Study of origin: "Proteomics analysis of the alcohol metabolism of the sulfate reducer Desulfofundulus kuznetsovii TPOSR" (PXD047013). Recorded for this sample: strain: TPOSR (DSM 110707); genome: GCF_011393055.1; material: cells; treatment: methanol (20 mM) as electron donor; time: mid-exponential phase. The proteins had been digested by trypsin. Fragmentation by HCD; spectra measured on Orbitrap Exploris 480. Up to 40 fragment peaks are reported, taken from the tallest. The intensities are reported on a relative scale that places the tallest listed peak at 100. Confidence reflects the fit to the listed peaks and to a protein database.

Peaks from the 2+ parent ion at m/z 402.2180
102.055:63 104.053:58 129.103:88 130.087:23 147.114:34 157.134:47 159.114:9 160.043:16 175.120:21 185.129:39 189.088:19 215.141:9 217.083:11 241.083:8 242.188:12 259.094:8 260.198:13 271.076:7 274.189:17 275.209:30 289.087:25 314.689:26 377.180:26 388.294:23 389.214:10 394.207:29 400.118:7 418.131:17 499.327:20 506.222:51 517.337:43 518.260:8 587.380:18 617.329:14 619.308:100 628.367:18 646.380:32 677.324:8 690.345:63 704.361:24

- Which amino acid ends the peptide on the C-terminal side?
  Arginine (R)

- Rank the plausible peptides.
  LALESDR
Probability: 98%

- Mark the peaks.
  y5 = 619.308, y6 = 690.345, imm(E) = 102.055, y4 = 506.222, a2 = 157.134, b2 = 185.129, y3 = 377.180, y1 = 175.120

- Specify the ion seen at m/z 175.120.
  At m/z 175.120: y1, corresponding to the last residue (R), charge 1+.

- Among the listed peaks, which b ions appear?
  b2.

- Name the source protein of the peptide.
  Hydrogenase iron-sulfur subunit (GFC01_09860, A0A6N7IR94, Desulfofundulus thermobenzoicus), residues 693 to 699 (shared; other genes: 1).

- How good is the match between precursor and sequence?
  The theoretical value, m/z 402.2165, yields a relative error of +3.7 ppm.